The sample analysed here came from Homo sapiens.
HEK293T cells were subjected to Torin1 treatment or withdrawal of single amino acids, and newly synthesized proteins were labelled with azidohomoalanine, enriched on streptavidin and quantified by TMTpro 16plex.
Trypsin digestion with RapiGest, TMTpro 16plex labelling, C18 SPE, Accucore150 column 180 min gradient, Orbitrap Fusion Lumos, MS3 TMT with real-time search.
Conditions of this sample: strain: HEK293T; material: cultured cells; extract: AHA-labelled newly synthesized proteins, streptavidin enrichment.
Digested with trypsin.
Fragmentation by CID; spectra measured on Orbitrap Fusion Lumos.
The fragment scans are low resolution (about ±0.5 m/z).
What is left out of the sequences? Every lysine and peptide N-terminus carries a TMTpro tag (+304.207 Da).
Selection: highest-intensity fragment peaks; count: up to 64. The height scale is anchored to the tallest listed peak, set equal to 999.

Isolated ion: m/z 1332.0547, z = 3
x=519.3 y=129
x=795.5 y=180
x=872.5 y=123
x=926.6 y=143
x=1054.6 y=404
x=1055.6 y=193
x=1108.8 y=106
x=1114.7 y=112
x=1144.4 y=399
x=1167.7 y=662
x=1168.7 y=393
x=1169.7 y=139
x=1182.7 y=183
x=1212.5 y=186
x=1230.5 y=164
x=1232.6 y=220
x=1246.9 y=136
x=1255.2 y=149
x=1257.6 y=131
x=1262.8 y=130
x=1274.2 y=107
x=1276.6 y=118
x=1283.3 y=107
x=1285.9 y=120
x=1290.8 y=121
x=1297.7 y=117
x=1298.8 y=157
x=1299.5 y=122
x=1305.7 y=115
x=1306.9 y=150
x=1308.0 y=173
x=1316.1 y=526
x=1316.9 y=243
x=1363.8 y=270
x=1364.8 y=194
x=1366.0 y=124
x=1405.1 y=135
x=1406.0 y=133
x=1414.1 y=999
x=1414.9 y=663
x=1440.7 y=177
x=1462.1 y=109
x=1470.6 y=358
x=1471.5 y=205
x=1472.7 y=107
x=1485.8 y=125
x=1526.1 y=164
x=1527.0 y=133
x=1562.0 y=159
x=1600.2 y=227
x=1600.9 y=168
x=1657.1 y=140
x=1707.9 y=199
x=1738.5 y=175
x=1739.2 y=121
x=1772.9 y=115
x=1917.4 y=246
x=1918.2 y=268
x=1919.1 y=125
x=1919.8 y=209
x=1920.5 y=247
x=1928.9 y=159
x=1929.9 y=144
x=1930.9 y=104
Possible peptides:
1. VDYIMQLPVPMDAALN[Deamidated]KEELLEYEEK - more likely than not
Matched peaks: 519.3: b2; 795.5: b4; 872.5: y4; 926.6: b5; 1054.6: b6; 1055.6: b6 isotope; 1114.7: y6; 1144.4: y14++; 1167.7: b7; 1168.7: b7 isotope; 1255.2: b17++; 1316.1: y17++; 1363.8: b9; 1364.8: b9 isotope; 1414.1: y19++; 1440.7: b20++; 1470.6: y20++; 1485.8: y9; 1562.0: b22++; 1657.1: y23++; 1707.9: b24++; 1738.5: y24++